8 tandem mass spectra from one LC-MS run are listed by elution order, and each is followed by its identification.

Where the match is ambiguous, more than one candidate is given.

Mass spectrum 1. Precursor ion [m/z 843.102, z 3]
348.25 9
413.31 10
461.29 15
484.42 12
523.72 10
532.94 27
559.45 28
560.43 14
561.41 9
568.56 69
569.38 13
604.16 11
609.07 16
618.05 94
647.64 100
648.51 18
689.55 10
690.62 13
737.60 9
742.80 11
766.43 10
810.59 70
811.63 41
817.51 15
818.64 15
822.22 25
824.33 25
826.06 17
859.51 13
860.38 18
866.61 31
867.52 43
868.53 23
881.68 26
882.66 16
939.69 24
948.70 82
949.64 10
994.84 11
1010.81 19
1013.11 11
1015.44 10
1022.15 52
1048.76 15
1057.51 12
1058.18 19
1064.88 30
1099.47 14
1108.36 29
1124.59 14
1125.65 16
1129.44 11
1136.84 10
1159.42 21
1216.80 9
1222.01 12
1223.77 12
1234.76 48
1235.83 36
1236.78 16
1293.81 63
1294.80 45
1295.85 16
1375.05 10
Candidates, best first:
1. HTIFPHMEAAVPWEAPTLVQPR (confidence 90%)
Intensity explained: 48% | Bonds covered: 7 of 21
Annotation:
348.25 9 n/a
413.31 10 n/a
461.29 15 n/a
484.42 12 n/a
523.72 10 n/a
532.94 27 b9++
559.45 28 n/a
560.43 14 n/a
561.41 9 n/a
568.56 69 b10++
569.38 13 n/a
604.16 11 n/a
609.07 16 b11-H2O++
618.05 94 b11++
647.64 100 y11++
648.51 18 n/a
689.55 10 n/a
690.62 13 n/a
737.60 9 n/a
742.80 11 n/a
766.43 10 n/a
810.59 70 y7
811.63 41 y7 iso1
817.51 15 n/a
818.64 15 n/a
822.22 25 n/a
824.33 25 b14++ or y15-NH3++
826.06 17 n/a
859.51 13 b15++
860.38 18 n/a
866.61 31 n/a
867.52 43 n/a
868.53 23 n/a
881.68 26 y8
882.66 16 y8 iso1
939.69 24 n/a
948.70 82 n/a
949.64 10 n/a
994.84 11 n/a
1010.81 19 y9
1013.11 11 n/a
1015.44 10 y18++ or b18++
1022.15 52 n/a
1048.76 15 n/a
1057.51 12 n/a
1058.18 19 n/a
1064.88 30 b19++
1099.47 14 n/a
1108.36 29 n/a
1124.59 14 n/a
1125.65 16 n/a
1129.44 11 n/a
1136.84 10 n/a
1159.42 21 n/a
1216.80 9 n/a
1222.01 12 n/a
1223.77 12 n/a
1234.76 48 b11
1235.83 36 b11 iso1
1236.78 16 n/a
1293.81 63 y11
1294.80 45 y11 iso1
1295.85 16 n/a
1375.05 10 n/a

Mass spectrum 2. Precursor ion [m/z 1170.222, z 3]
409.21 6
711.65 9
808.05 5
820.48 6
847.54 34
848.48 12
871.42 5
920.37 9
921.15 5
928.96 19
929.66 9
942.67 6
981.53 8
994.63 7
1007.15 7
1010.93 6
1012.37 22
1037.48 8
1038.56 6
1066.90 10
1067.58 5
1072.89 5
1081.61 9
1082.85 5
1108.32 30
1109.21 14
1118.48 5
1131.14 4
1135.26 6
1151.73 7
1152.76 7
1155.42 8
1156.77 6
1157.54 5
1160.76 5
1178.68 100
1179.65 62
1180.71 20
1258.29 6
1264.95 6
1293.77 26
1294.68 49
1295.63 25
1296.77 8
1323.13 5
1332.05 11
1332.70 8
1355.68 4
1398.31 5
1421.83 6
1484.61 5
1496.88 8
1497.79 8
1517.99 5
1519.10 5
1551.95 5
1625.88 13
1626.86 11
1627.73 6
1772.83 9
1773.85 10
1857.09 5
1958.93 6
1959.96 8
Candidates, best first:
1. [-17.0265]-QAEYPPVGRPTDAMEFGEEKDPSFPLVESFR (confidence 99%)
Intensity explained: 63% | Bonds covered: 15 of 30
Annotation:
409.21 6 y3
711.65 9 y12++
808.05 5 n/a
820.48 6 n/a
847.54 34 y7
848.48 12 y7 iso1
871.42 5 n/a
920.37 9 n/a
921.15 5 n/a
928.96 19 n/a
929.66 9 n/a
942.67 6 y16++
981.53 8 b9
994.63 7 y8
1007.15 7 y17++
1010.93 6 n/a
1012.37 22 y27+++
1037.48 8 n/a
1038.56 6 n/a
1066.90 10 y28+++
1067.58 5 n/a
1072.89 5 n/a
1081.61 9 y9
1082.85 5 n/a
1108.32 30 y19++
1109.21 14 n/a
1118.48 5 n/a
1131.14 4 n/a
1135.26 6 n/a
1151.73 7 a11
1152.76 7 n/a
1155.42 8 n/a
1156.77 6 y20-H2O++
1157.54 5 n/a
1160.76 5 y10-H2O
1178.68 100 y10
1179.65 62 n/a
1180.71 20 n/a
1258.29 6 b23++
1264.95 6 n/a
1293.77 26 y11
1294.68 49 b12
1295.63 25 b12 iso1
1296.77 8 n/a
1323.13 5 n/a
1332.05 11 b24++
1332.70 8 n/a
1355.68 4 n/a
1398.31 5 n/a
1421.83 6 y12
1484.61 5 n/a
1496.88 8 b14
1497.79 8 b14 iso1
1517.99 5 y27++
1519.10 5 n/a
1551.95 5 n/a
1625.88 13 b15
1626.86 11 b15 iso1
1627.73 6 n/a
1772.83 9 b16
1773.85 10 b16 iso1
1857.09 5 n/a
1958.93 6 b18
1959.96 8 b18 iso1

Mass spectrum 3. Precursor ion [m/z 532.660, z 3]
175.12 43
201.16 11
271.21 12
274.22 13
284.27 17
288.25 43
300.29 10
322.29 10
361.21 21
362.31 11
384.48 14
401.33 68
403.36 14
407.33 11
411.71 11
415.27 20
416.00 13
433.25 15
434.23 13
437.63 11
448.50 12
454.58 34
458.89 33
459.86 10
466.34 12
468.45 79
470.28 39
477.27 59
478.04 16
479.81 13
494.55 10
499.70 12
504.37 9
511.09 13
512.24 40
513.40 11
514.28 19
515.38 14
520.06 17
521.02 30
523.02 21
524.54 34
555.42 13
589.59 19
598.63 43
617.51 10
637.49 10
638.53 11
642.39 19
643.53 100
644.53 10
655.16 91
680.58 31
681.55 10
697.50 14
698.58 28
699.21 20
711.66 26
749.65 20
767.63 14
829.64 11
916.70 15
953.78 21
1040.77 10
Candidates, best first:
1. RTVLPLSWLELLR (confidence 99%)
Intensity explained: 56% | Bonds covered: 8 of 12
Annotation:
175.12 43 y1
201.16 11 n/a
271.21 12 y2-NH3
274.22 13 n/a
284.27 17 b5++
288.25 43 y2
300.29 10 n/a
322.29 10 y5++
361.21 21 n/a
362.31 11 n/a
384.48 14 b7++
401.33 68 y3
403.36 14 n/a
407.33 11 n/a
411.71 11 n/a
415.27 20 y6++
416.00 13 n/a
433.25 15 n/a
434.23 13 n/a
437.63 11 n/a
448.50 12 n/a
454.58 34 n/a
458.89 33 y7++
459.86 10 n/a
466.34 12 n/a
468.45 79 b8-H2O++
470.28 39 b4
477.27 59 b8++
478.04 16 n/a
479.81 13 n/a
494.55 10 n/a
499.70 12 n/a
504.37 9 n/a
511.09 13 n/a
512.24 40 n/a
513.40 11 n/a
514.28 19 n/a
515.38 14 n/a
520.06 17 n/a
521.02 30 n/a
523.02 21 n/a
524.54 34 n/a
555.42 13 n/a
589.59 19 b10-H2O++
598.63 43 b10++
617.51 10 n/a
637.49 10 n/a
638.53 11 n/a
642.39 19 n/a
643.53 100 y5
644.53 10 y5 iso1
655.16 91 b11++
680.58 31 b6
681.55 10 b6 iso1
697.50 14 n/a
698.58 28 n/a
699.21 20 n/a
711.66 26 b12++ or y12-H2O++
749.65 20 n/a
767.63 14 b7
829.64 11 y6
916.70 15 y7
953.78 21 b8
1040.77 10 n/a

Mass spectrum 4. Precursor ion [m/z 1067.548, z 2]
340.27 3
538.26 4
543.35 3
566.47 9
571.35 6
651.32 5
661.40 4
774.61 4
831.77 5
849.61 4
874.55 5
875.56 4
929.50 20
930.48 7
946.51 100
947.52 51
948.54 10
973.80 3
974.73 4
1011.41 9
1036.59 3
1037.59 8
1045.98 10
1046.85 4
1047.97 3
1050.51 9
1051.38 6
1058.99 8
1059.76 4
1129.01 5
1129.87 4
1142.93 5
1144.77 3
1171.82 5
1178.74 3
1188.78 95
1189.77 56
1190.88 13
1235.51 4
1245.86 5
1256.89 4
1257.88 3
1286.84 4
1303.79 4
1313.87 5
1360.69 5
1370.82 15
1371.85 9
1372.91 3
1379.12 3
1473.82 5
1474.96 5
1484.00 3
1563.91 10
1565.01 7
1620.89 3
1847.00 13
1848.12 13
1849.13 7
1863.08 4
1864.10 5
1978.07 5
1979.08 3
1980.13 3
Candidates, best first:
1. RMPWPYDLTSLIFNQPR (confidence 99%)
Intensity explained: 68% | Bonds covered: 10 of 16
Annotation:
340.27 3 n/a
538.26 4 n/a
543.35 3 a4
566.47 9 n/a
571.35 6 b4
651.32 5 b5-NH3
661.40 4 y5
774.61 4 y6
831.77 5 n/a
849.61 4 n/a
874.55 5 n/a
875.56 4 n/a
929.50 20 b7-NH3
930.48 7 b7-NH3 iso1
946.51 100 b7
947.52 51 b7 iso1
948.54 10 n/a
973.80 3 n/a
974.73 4 y8
1011.41 9 n/a
1036.59 3 n/a
1037.59 8 n/a
1045.98 10 n/a
1046.85 4 n/a
1047.97 3 n/a
1050.51 9 n/a
1051.38 6 n/a
1058.99 8 n/a
1059.76 4 n/a
1129.01 5 n/a
1129.87 4 n/a
1142.93 5 n/a
1144.77 3 n/a
1171.82 5 n/a
1178.74 3 n/a
1188.78 95 y10
1189.77 56 y10 iso1
1190.88 13 n/a
1235.51 4 n/a
1245.86 5 n/a
1256.89 4 n/a
1257.88 3 n/a
1286.84 4 y11-NH3
1303.79 4 y11
1313.87 5 n/a
1360.69 5 b11
1370.82 15 n/a
1371.85 9 n/a
1372.91 3 n/a
1379.12 3 n/a
1473.82 5 b12
1474.96 5 b12 iso1
1484.00 3 n/a
1563.91 10 y13
1565.01 7 y13 iso1
1620.89 3 b13
1847.00 13 y15
1848.12 13 y15 iso1
1849.13 7 n/a
1863.08 4 b15
1864.10 5 b15 iso1
1978.07 5 y16
1979.08 3 y16 iso1
1980.13 3 n/a

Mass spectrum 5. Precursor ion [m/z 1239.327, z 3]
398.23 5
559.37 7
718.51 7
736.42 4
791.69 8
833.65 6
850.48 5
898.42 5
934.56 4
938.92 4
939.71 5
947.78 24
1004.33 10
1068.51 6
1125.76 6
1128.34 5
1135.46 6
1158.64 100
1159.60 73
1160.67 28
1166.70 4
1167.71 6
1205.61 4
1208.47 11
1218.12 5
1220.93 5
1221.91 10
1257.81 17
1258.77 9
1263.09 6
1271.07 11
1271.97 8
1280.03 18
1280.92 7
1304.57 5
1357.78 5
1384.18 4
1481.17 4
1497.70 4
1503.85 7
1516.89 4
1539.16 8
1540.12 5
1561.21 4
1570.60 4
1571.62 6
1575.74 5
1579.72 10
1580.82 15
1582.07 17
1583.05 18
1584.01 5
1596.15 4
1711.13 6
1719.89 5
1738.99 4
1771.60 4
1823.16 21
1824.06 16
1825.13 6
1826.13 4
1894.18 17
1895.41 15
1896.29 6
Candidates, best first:
1. IEPTAKPELLQFIDNLPNTPQVVPGATSWPTVSR (confidence 90%)
Intensity explained: 61% | Bonds covered: 11 of 33
Annotation:
398.23 5 n/a
559.37 7 y5
718.51 7 n/a
736.42 4 n/a
791.69 8 y15++
833.65 6 n/a
850.48 5 n/a
898.42 5 n/a
934.56 4 n/a
938.92 4 n/a
939.71 5 n/a
947.78 24 y18++
1004.33 10 y19++
1068.51 6 b19++
1125.76 6 n/a
1128.34 5 n/a
1135.46 6 n/a
1158.64 100 y11
1159.60 73 y11 iso1
1160.67 28 n/a
1166.70 4 n/a
1167.71 6 n/a
1205.61 4 n/a
1208.47 11 n/a
1218.12 5 n/a
1220.93 5 b11
1221.91 10 n/a
1257.81 17 y12
1258.77 9 y12 iso1
1263.09 6 n/a
1271.07 11 b23-H2O++
1271.97 8 n/a
1280.03 18 b23++
1280.92 7 n/a
1304.57 5 n/a
1357.78 5 n/a
1384.18 4 n/a
1481.17 4 b13
1497.70 4 n/a
1503.85 7 n/a
1516.89 4 n/a
1539.16 8 y28++
1540.12 5 n/a
1561.21 4 n/a
1570.60 4 b29-H2O++
1571.62 6 n/a
1575.74 5 n/a
1579.72 10 b29++
1580.82 15 n/a
1582.07 17 y15
1583.05 18 y15 iso1
1584.01 5 n/a
1596.15 4 b14
1711.13 6 n/a
1719.89 5 n/a
1738.99 4 n/a
1771.60 4 b33++
1823.16 21 b16
1824.06 16 b16 iso1
1825.13 6 n/a
1826.13 4 n/a
1894.18 17 y18
1895.41 15 n/a
1896.29 6 n/a

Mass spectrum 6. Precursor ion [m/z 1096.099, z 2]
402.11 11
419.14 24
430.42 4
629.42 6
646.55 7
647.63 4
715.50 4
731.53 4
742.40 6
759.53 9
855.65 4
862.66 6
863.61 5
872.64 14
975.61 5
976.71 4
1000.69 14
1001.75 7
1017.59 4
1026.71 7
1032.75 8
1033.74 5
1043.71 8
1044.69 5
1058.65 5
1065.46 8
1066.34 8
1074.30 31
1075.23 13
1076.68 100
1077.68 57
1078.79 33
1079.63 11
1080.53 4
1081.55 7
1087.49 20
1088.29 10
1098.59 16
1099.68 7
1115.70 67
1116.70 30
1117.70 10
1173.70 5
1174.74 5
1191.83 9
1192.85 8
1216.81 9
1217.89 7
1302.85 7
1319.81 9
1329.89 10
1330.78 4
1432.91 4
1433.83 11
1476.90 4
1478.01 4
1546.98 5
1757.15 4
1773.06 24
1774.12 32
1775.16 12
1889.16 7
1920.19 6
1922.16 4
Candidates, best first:
1. RFDLNLLQDTIFTAISAPR (confidence 99%)
Intensity explained: 71% | Bonds covered: 11 of 18
Annotation:
402.11 11 n/a
419.14 24 b3
430.42 4 y4
629.42 6 b5-NH3
646.55 7 b5
647.63 4 n/a
715.50 4 y7
731.53 4 a6
742.40 6 b6-NH3
759.53 9 b6
855.65 4 b7-NH3
862.66 6 y8
863.61 5 n/a
872.64 14 b7
975.61 5 y9
976.71 4 y9 iso1
1000.69 14 b8
1001.75 7 b8 iso1
1017.59 4 n/a
1026.71 7 n/a
1032.75 8 n/a
1033.74 5 n/a
1043.71 8 n/a
1044.69 5 n/a
1058.65 5 y10-H2O
1065.46 8 n/a
1066.34 8 n/a
1074.30 31 n/a
1075.23 13 n/a
1076.68 100 y10
1077.68 57 y10 iso1
1078.79 33 n/a
1079.63 11 n/a
1080.53 4 n/a
1081.55 7 n/a
1087.49 20 precursor-H2O++
1088.29 10 n/a
1098.59 16 b9-NH3
1099.68 7 b9-NH3 iso1
1115.70 67 b9
1116.70 30 b9 iso1
1117.70 10 n/a
1173.70 5 y11-H2O
1174.74 5 y11-NH3
1191.83 9 y11
1192.85 8 y11 iso1
1216.81 9 b10
1217.89 7 b10 iso1
1302.85 7 y12-NH3
1319.81 9 y12
1329.89 10 b11
1330.78 4 b11 iso1
1432.91 4 y13
1433.83 11 n/a
1476.90 4 b12
1478.01 4 b12 iso1
1546.98 5 n/a
1757.15 4 n/a
1773.06 24 y16
1774.12 32 y16 iso1
1775.16 12 n/a
1889.16 7 n/a
1920.19 6 b17
1922.16 4 n/a

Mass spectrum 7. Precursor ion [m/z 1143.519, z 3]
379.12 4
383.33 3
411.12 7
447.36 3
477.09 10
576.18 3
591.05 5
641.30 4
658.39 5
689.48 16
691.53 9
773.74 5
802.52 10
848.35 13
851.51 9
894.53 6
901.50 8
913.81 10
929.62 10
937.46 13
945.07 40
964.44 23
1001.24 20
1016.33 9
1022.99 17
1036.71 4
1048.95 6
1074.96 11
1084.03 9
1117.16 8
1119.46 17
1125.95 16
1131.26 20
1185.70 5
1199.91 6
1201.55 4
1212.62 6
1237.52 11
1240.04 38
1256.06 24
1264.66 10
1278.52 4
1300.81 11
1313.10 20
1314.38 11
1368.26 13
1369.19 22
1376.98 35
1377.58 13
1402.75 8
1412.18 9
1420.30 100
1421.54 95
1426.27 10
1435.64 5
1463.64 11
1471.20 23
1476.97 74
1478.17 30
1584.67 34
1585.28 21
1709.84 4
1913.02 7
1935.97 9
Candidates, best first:
1. VYDVLSENDDMFIWLC[+57.0215]HTAMSVLNPGDMR (confidence 90%)
Intensity explained: 35% | Bonds covered: 9 of 28
Annotation:
379.12 4 n/a
383.33 3 n/a
411.12 7 n/a
447.36 3 n/a
477.09 10 b4
576.18 3 n/a
591.05 5 n/a
641.30 4 b11++
658.39 5 n/a
689.48 16 y6
691.53 9 n/a
773.74 5 n/a
802.52 10 y7
848.35 13 n/a
851.51 9 y15++
894.53 6 n/a
901.50 8 y8
913.81 10 n/a
929.62 10 n/a
937.46 13 n/a
945.07 40 n/a
964.44 23 n/a
1001.24 20 y17++ or b16++
1016.33 9 n/a
1022.99 17 n/a
1036.71 4 n/a
1048.95 6 n/a
1074.96 11 y18++
1084.03 9 n/a
1117.16 8 n/a
1119.46 17 y10
1125.95 16 n/a
1131.26 20 y19-H2O++
1185.70 5 n/a
1199.91 6 n/a
1201.55 4 n/a
1212.62 6 n/a
1237.52 11 n/a
1240.04 38 n/a
1256.06 24 n/a
1264.66 10 b21++
1278.52 4 n/a
1300.81 11 n/a
1313.10 20 n/a
1314.38 11 b22++
1368.26 13 n/a
1369.19 22 n/a
1376.98 35 y23++
1377.58 13 n/a
1402.75 8 n/a
1412.18 9 n/a
1420.30 100 y24++
1421.54 95 n/a
1426.27 10 n/a
1435.64 5 n/a
1463.64 11 n/a
1471.20 23 n/a
1476.97 74 y25++
1478.17 30 n/a
1584.67 34 n/a
1585.28 21 n/a
1709.84 4 b14-H2O
1913.02 7 n/a
1935.97 9 n/a

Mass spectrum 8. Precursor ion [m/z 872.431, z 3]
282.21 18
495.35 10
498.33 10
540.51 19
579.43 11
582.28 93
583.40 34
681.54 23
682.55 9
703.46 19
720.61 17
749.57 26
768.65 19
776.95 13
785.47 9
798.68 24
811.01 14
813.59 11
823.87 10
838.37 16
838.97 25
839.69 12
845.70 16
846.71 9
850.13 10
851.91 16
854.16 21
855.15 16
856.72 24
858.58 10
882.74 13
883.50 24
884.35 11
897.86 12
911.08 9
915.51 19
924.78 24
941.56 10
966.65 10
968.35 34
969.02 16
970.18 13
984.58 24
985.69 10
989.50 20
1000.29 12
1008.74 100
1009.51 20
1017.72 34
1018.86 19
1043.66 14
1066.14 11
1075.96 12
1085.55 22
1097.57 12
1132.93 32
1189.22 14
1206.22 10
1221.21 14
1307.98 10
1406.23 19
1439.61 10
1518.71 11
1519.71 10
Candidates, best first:
1. GFFPEPAEC[+57.0215]WLAILTDSVPFYR (confidence 90%)
Intensity explained: 49% | Bonds covered: 11 of 21
Annotation:
282.21 18 n/a
495.35 10 n/a
498.33 10 n/a
540.51 19 n/a
579.43 11 n/a
582.28 93 y4
583.40 34 y4 iso1
681.54 23 y5
682.55 9 y5 iso1
703.46 19 b12++
720.61 17 n/a
749.57 26 n/a
768.65 19 y6
776.95 13 n/a
785.47 9 n/a
798.68 24 n/a
811.01 14 n/a
813.59 11 n/a
823.87 10 n/a
838.37 16 n/a
838.97 25 n/a
839.69 12 n/a
845.70 16 n/a
846.71 9 n/a
850.13 10 n/a
851.91 16 n/a
854.16 21 n/a
855.15 16 n/a
856.72 24 n/a
858.58 10 n/a
882.74 13 n/a
883.50 24 y7
884.35 11 y7 iso1
897.86 12 n/a
911.08 9 n/a
915.51 19 b16-H2O++
924.78 24 b16++
941.56 10 n/a
966.65 10 y8-H2O
968.35 34 b17++
969.02 16 n/a
970.18 13 n/a
984.58 24 y8
985.69 10 y8 iso1
989.50 20 n/a
1000.29 12 n/a
1008.74 100 b18-H2O++
1009.51 20 n/a
1017.72 34 b18++
1018.86 19 n/a
1043.66 14 n/a
1066.14 11 b19++
1075.96 12 n/a
1085.55 22 n/a
1097.57 12 y9
1132.93 32 y19++
1189.22 14 n/a
1206.22 10 y20++
1221.21 14 b21++
1307.98 10 n/a
1406.23 19 n/a
1439.61 10 n/a
1518.71 11 b13
1519.71 10 b13 iso1

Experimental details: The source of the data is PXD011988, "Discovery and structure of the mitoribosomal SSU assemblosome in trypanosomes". Sample source (organism): Trypanosoma brucei brucei TREU927. Affinity-purified small subunit assembly intermediate of the Trypanosoma brucei mitochondrial ribosome was analysed by LC-MS/MS to inventory mitoribosomal proteins and maturation factors. The inventory supported a cryo-EM structure. No comparison groups are designed. Conditions of this sample: strain: TREU927; material: affinity-purified mitoribosomal small subunit assembly intermediate. The protease used was trypsin. Acquisition instrument: LTQ Orbitrap Elite. The fragment scans are low resolution (about ±0.5 m/z).